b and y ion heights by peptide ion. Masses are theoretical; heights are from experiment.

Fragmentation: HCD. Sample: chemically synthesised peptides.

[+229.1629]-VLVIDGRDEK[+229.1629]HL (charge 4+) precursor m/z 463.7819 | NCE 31
132.102|11.5 "y1"; 269.161|9.8 "y2"; 313.713|4.9 "y3++"
329.239|24.6 "b1"; 361.875|100.0 "y7+++"; 378.234|4.9 "y4++"
400.217|4.9 "y8+++"; 437.912|19.7 "y9+++"; 442.323|73.8 "b2"
528.656|75.4 "b10+++"; 541.391|72.1 "b3"; 542.309|45.9 "y7++"
549.329|13.1 "b8++"; 574.342|47.5 "b11+++"; 599.823|96.7 "y8++"
613.851|8.2 "b9++"; 656.365|65.6 "y9++"; 705.899|8.2 "y10++"
762.441|3.3 "y11++"; 769.502|47.5 "b5"

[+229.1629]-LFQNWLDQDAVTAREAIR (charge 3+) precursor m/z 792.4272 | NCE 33
175.119|36.0 "y1"; 288.203|1.0 "y2"; 343.254|19.0 "b1"
358.214|2.0 "y6++"; 359.240|11.0 "y3"; 408.738|3.0 "y7++"
458.272|2.0 "y8++"; 488.283|3.0 "y4"; 490.323|9.0 "b2"
493.791|100.0 "y9++"; 551.304|4.0 "y10++"; 615.333|77.0 "y11++"
618.381|10.0 "b3"; 672.847|4.0 "y12++"; 715.421|1.0 "y6"
729.389|5.0 "y13++"; 732.424|22.0 "b4"; 816.469|1.0 "y7"
822.429|6.0 "y14++"; 879.450|5.0 "y15++"; 918.503|11.0 "b5"
943.479|5.0 "y16++"; 944.499|2.0 "b14++"; 986.574|3.0 "y9"
1009.021|8.0 "b15++"; 1017.014|15.0 "y17++"; 1031.588|5.0 "b6"
1044.539|8.0 "b16++"; 1101.081|14.0 "b17++"; 1101.601|16.0 "y10"
1146.615|17.0 "b7"; 1229.660|1.0 "y11"; 1274.673|1.0 "b8"
1389.700|10.0 "b9"

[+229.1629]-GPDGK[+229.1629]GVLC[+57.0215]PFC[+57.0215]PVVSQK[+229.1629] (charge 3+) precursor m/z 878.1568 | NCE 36
287.192|9.0 "b1"; 376.276|62.0 "y1"; 443.782|7.0 "y6++"
485.790|9.0 "b6++"; 499.271|57.0 "b3"; 504.334|20.0 "y2"
523.797|6.0 "y7++"; 535.324|31.0 "b7++"; 591.366|74.0 "y3"
591.866|40.0 "b8++"; 671.881|74.0 "b9++"; 690.435|57.0 "y4"
720.408|8.0 "b10++"; 789.503|12.0 "y5"; 793.942|32.0 "b11++"
860.460|38.0 "y13++"; 873.957|37.0 "b12++"; 886.556|100.0 "y6"
913.551|9.0 "b5"; 922.484|5.0 "b13++"; 970.572|7.0 "b6"
972.018|9.0 "b14++"; 1021.552|4.0 "b15++"; 1046.587|25.0 "y7"
1067.599|13.0 "y15++"; 1069.641|17.0 "b7"; 1182.725|14.0 "b8"
1193.655|11.0 "y8"; 1290.708|24.0 "y9"; 1342.755|10.0 "b9"
1450.738|8.0 "y10"; 1563.823|6.0 "y11"; 1719.912|4.0 "y13"

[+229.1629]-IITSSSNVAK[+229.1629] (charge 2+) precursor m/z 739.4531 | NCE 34
343.254|100.0 "b1"; 376.276|48.0 "y1"; 447.313|37.0 "y2"
456.338|48.0 "b2"; 546.381|8.0 "y3"; 557.386|16.0 "b3"
644.418|9.0 "b4"; 660.424|6.0 "y4"; 731.450|11.0 "b5"
747.456|9.0 "y5"; 818.482|4.0 "b6"; 834.488|9.0 "y6"
921.520|12.0 "y7"; 932.525|8.0 "b7"; 1022.568|22.0 "y8"
1031.593|9.0 "b8"; 1102.631|7.0 "b9"; 1135.652|24.0 "y9"

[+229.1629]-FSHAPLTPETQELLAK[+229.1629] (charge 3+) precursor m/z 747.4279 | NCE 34
301.168|14.0 "b3++"; 336.687|24.0 "b4++"; 376.276|46.0 "y1"
377.239|5.0 "b1"; 385.213|14.0 "b5++"; 441.755|21.0 "b6++"
447.313|96.0 "y2"; 464.271|8.0 "b2"; 492.279|13.0 "b7++"
540.806|3.0 "b8++"; 560.397|75.0 "y3"; 601.330|37.0 "b3"
605.327|12.0 "b9++"; 629.366|12.0 "y9++"; 655.851|9.0 "b10++"
672.367|100.0 "b4"; 673.481|41.0 "y4"; 679.890|2.0 "y10++"
719.880|10.0 "b11++"; 769.419|3.0 "b5"; 784.401|32.0 "b12++"
802.524|29.0 "y5"; 840.943|7.0 "b13++"; 882.503|16.0 "b6"
930.582|10.0 "y6"; 983.551|32.0 "b7"; 1031.630|11.0 "y7"
1160.672|3.0 "y8"; 1209.646|4.0 "b9"; 1257.725|15.0 "y9"
1358.773|1.0 "y10"

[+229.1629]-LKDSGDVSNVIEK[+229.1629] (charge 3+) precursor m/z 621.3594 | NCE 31
309.705|3.0 "y3++"; 376.276|30.3 "y1"; 423.232|15.1 "b6++"
471.349|9.1 "b2"; 472.766|12.1 "b7++"; 505.318|75.8 "y2"
516.282|6.1 "b8++"; 573.304|12.1 "b9++"; 586.376|9.1 "b3"
618.402|100.0 "y3"; 622.838|27.3 "b10++"; 717.471|15.1 "y4"
831.514|6.1 "y5"; 845.457|21.2 "b6"; 918.546|9.1 "y6"
944.525|9.1 "b7"; 1031.557|6.1 "b8"; 1145.600|6.1 "b9"

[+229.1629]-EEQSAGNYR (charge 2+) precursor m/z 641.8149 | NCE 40
175.119|100.0 "y1"; 338.182|13.0 "y2"; 359.213|31.0 "b1"
488.255|30.0 "b2"; 509.247|8.0 "y4"; 580.284|9.0 "y5"
616.314|22.0 "b3"; 667.316|15.0 "y6"; 703.346|32.0 "b4"
774.383|26.0 "b5"; 795.374|26.0 "y7"; 831.405|26.0 "b6"
924.417|24.0 "y8"; 945.448|41.0 "b7"

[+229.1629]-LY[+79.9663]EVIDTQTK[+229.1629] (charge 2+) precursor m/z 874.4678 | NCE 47
343.254|100.0 "b1"; 376.276|62.0 "y1"; 477.323|35.0 "y2"
586.284|50.0 "b2"; 605.382|12.0 "y3"; 706.430|31.0 "y4"
715.327|92.0 "b3"; 814.395|29.0 "b4"; 821.457|8.0 "y5"
927.479|7.0 "b5"; 934.541|5.0 "y6"; 1042.506|17.0 "b6"